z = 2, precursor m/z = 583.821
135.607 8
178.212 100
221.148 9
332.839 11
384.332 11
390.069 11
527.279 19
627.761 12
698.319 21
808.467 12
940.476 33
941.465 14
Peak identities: 698.319 y5; 940.476 y6; 527.279 y7 2+
Peptide call: ILK[+114.0429]YQTMR
Match probability: 90%
Matched intensity: 28%
Cleavages seen: 3 of 7
From protein: Centrosomal protein of 78 kDa (CEP78, Q5JTW2)
Protein positions: 199-206
Residues the ladder does not order: Y4-R8

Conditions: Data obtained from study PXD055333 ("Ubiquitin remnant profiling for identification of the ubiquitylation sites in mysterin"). Sample species: Homo sapiens. The protease here was trypsin. Acquisition: HCD on Orbitrap Fusion Lumos.